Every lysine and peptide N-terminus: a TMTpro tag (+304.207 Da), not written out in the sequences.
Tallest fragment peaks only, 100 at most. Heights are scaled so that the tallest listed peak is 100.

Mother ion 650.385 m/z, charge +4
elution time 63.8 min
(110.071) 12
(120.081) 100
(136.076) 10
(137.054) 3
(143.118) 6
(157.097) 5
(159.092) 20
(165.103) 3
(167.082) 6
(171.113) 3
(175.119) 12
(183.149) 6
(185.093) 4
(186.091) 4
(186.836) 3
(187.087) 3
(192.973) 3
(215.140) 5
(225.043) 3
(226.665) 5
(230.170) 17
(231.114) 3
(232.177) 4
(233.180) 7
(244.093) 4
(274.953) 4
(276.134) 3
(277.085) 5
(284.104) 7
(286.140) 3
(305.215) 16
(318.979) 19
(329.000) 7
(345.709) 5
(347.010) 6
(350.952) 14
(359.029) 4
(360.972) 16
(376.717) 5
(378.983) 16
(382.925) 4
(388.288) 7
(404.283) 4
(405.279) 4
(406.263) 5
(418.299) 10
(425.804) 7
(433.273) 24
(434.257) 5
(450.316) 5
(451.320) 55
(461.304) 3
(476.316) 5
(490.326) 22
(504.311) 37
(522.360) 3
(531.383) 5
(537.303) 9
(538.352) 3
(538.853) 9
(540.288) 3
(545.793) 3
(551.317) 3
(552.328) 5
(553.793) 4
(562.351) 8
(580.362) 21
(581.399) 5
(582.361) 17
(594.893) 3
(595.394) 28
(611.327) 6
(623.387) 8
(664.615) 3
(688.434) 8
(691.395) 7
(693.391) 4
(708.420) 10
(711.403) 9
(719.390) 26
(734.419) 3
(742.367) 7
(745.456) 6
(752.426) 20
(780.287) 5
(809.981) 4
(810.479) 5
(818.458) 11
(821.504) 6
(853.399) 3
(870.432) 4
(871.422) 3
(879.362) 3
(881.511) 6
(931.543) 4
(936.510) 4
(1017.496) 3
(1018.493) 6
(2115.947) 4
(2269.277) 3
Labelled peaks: 159.09 W immonium | 286.14 internal-EVG | 305.22 whole tag | 425.80 b2 2+ | 451.32 y1 | 490.33 b3 2+ | 538.85 b4 2+ | 582.36 y2 | 595.39 b5 2+ | 688.43 b6 2+ | 693.39 y3-H2O | 711.40 y3 | 745.46 b7 2+ | 809.98 b8 2+ | 810.48 b8 2+ isotope | 881.51 y5
Match: KLEPIWNEVGLEMK (confidence 0.99)
Calculated mass: 2597.5073 Da | Matched intensity: 24% | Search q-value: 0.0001 | Protein match: Protein disulfide-isomerase TMX3 (TMX3, Q96JJ7) | Organism: Homo sapiens

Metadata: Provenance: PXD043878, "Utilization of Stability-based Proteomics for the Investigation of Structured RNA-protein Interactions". Sample from Homo sapiens. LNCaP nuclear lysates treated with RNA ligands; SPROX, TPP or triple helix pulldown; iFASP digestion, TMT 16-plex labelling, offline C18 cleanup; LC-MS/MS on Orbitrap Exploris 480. Experimental condition: strain: LNCaP; material: nuclear lysate. Proteins were cut into peptides with trypsin. Run on Orbitrap Exploris 480, fragmented with HCD.